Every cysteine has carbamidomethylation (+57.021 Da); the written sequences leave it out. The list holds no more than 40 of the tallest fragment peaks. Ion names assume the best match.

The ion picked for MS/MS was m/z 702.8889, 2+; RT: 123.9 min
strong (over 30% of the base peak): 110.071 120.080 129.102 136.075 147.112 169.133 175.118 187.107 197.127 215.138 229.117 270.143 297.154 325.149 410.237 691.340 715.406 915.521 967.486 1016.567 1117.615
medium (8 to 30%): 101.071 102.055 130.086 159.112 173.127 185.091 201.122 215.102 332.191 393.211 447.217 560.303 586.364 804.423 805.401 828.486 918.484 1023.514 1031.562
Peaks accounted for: 175.118 y1+ +R | 586.364 y5+ | 715.406 y6+ +E | 828.486 y7+ +L | 915.521 y8+ +S | 1016.567 y9+ +T | 1117.615 y10+ +T | 270.143 b3-H2O+ | 102.055 imm(E)
First choice: SSLTTSLENIIAR
Probability: 0.99
Alternatives: none in contention
Modifications: none; Theoretical neutral mass: 1403.7620 Da; Error: +0.9 ppm; Bonds covered: 7 of 12; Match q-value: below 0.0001; Protein: TBC1 domain family member 4 (TBC1D4, A0A671USU1); Position in protein: 530-542; Species: Sparus aurata; Order not shown by the fragments: S1-L3, N9-A12

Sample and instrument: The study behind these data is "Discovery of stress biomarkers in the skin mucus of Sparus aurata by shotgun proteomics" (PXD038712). The sample comes from Sparus aurata. Sample details: material: skin mucus; treatment: hypoxia. The peptides result from digestion with trypsin. The mass spectrometer was Q Exactive.